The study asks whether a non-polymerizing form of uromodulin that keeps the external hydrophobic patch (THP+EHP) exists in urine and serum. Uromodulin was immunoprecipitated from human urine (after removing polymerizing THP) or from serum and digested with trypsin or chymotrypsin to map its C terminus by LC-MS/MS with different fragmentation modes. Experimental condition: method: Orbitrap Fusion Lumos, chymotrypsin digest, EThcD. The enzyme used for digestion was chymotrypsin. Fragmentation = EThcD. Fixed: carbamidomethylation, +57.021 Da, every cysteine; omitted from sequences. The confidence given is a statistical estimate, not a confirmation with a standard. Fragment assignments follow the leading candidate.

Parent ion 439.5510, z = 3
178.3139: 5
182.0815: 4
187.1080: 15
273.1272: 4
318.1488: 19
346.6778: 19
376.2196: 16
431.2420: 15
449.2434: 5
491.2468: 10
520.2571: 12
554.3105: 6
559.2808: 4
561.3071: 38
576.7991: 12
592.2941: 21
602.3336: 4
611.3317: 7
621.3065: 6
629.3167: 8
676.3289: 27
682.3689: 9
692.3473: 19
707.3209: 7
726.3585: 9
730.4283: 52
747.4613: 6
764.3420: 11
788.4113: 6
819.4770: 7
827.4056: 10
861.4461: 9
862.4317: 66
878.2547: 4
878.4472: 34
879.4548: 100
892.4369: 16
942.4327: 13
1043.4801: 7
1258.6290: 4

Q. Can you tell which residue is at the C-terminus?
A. Tyrosine, symbol Y.

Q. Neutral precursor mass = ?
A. The m/z less the proton mass (1.00728), all multiplied by 3, is 1315.631 Da.

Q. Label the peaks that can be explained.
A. 182.0815 [y1]; 376.2196 [c3]; 491.2468 [c4]; 520.2571 [c9^2]; 554.3105 [z4]; 559.2808 [b10-H2O^2]; 576.7991 [c10^2]; 592.2941 [c5]; 611.3317 [z5]; 707.3209 [c6]; 726.3585 [z6]; 764.3420 [c7]; 827.4056 [z7]; 892.4369 [c8]; 942.4327 [z8]; 1043.4801 [z9]

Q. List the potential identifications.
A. EKTDTDGKFLY - 0.99

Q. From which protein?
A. Protein AMBP (AMBP, P02760), residues 99 to 109.

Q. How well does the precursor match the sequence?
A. Calc. m/z 439.5505, error +1.2 ppm.

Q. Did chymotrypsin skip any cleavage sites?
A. 2 skipped, after F9 and L10.

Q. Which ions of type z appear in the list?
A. z4, z5, z6, z7, z8 and z9.